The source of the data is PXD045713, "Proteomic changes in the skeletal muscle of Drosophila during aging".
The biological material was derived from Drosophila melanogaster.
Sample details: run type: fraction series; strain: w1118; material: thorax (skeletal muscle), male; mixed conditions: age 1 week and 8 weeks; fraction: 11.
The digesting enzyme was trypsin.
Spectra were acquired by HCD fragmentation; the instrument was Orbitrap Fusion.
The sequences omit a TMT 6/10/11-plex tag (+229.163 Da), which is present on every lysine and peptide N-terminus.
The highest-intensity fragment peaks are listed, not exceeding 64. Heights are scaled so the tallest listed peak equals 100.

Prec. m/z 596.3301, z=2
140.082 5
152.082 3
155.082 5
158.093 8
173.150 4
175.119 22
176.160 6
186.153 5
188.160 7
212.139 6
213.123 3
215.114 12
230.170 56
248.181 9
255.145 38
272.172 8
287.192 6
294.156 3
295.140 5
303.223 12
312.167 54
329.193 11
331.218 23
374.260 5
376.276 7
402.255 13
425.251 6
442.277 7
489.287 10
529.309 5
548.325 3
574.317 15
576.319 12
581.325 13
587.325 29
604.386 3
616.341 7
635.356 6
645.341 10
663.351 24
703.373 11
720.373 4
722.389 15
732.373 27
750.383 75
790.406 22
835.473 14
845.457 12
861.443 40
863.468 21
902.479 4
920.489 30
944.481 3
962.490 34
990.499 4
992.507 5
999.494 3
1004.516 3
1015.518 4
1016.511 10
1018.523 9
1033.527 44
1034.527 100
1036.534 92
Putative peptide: TASSSSIGPR, 99%
Theoretical neutral mass: 1190.6458 Da
Error: -0.1 ppm
Intensity explained: 60%
Protein match: Dynactin subunit 1 (DCTN1-p150, P13496)
Position in protein: 133-142
Matched peaks:
140.082 5 n/a
152.082 3 n/a
155.082 5 int GP
158.093 8 y1-NH3
173.150 4 n/a
175.119 22 y1
176.160 6 n/a
186.153 5 n/a
188.160 7 n/a
212.139 6 n/a
213.123 3 n/a
215.114 12 n/a
230.170 56 cleaved tag
248.181 9 n/a
255.145 38 y2-NH3
272.172 8 y2
287.192 6 n/a
294.156 3 n/a
295.140 5 n/a
303.223 12 a1
312.167 54 y3-NH3
329.193 11 y3
331.218 23 b1
374.260 5 a2
376.276 7 n/a
402.255 13 b2
425.251 6 y4-NH3
442.277 7 y4
489.287 10 b3
529.309 5 y5
548.325 3 a4
574.317 15 n/a
576.319 12 b4
581.325 13 n/a
587.325 29 p-H2O²⁺
604.386 3 n/a
616.341 7 y6
635.356 6 a5
645.341 10 b5-H2O
663.351 24 b5
703.373 11 y7
720.373 4 n/a
722.389 15 a6
732.373 27 b6-H2O
750.383 75 b6
790.406 22 y8
835.473 14 a7
845.457 12 b7-H2O
861.443 40 y9
863.468 21 b7
902.479 4 b8-H2O
920.489 30 b8
944.481 3 n/a
962.490 34 n/a
990.499 4 n/a
992.507 5 n/a
999.494 3 n/a
1004.516 3 n/a
1015.518 4 n/a
1016.511 10 n/a
1018.523 9 n/a
1033.527 44 n/a
1034.527 100 n/a
1036.534 92 n/a